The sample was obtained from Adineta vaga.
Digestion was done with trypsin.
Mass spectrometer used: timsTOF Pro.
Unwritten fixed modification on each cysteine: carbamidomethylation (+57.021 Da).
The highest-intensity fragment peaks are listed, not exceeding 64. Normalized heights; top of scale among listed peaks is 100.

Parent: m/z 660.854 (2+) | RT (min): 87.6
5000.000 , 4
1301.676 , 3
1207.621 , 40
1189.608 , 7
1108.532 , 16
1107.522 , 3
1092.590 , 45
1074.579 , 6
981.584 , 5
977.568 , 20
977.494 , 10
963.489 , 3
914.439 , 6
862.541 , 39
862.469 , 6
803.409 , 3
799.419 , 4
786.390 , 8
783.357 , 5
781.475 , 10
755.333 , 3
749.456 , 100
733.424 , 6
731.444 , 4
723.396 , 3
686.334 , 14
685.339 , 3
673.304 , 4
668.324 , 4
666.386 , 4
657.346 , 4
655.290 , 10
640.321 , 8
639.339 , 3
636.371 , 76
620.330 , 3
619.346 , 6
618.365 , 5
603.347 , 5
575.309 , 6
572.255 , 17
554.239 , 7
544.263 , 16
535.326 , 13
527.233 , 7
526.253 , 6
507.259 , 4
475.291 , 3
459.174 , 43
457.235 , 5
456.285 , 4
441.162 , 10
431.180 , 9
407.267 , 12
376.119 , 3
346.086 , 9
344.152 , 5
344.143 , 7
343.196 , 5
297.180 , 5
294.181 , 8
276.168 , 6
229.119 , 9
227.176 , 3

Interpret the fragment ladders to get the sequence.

With m/z 660.854 and charge 2+, the precursor has a neutral mass of 1319.693 Da.

y series (read from the C-terminus; start 19.018, water plus a proton):
y2 294.181: +275.163 = perhaps F + K (order unknown)
y3 407.267: +113.086 = L/I
y4 535.326: +128.059 = Q
y5 636.371: +101.045 = T
y6 749.456: +113.085 = L/I
y7 862.541: +113.085 = L/I
y8 977.568: +115.027 = D
y9 1092.590: +115.022 = D
y10 1207.621: +115.031 = D
Gap from the last y ion to MH+: 113.08 = L/I

b ladder as read from the N-terminus, with a proton (1.007) as the base:
b2 229.119: +228.112 = perhaps D + L/I, or E + V, or M + P (order unknown)
b3 344.143: +115.024 = D
b4 459.174: +115.031 = D
b5 572.255: +113.081 = L/I
b6 685.339: +113.084 = L/I
b7 786.390: +101.051 = T
b8 914.439: +128.049 = Q
From the final b ion to the whole peptide (MH+ minus water): 388.25 = a gap, not read here

These singly charged ions give only part of the sequence: LDDDLLTQL{275.163}. Leu and Ile weigh the same, so both are written L.

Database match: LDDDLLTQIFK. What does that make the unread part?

Gap 275.163 -> FK (275.163)
Calculated mass 1319.697 Da; observed 1319.693 Da.

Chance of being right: 99%
Identified fragments:
* 294.181 = y2 +FK
* 407.267 = y3 +I
* 535.326 = y4 +Q
* 636.371 = y5 +T
* 749.456 = y6 +L
* 862.541 = y7 +L
* 977.568 = y8 +D
* 1092.590 = y9 +D
* 1207.621 = y10 +D
* 229.119 = b2 +LD
* 344.143 = b3 +D
* 459.174 = b4 +D
* 572.255 = b5 +L
* 685.339 = b6 +L
* 786.390 = b7 +T
* 914.439 = b8 +Q
* 618.365 = y5-H2O
* 619.346 = y5-NH3
* 731.444 = y6-H2O
* 1074.579 = y9-H2O
* 1189.608 = y10-H2O
* 441.162 = b4-H2O
* 554.239 = b5-H2O
* 431.180 = a4
* 544.263 = a5
* 657.346 = a6
* 227.176 = internal LL
* 343.196 = internal LTQ
* 346.086 = internal DDD
* 456.285 = internal LLTQ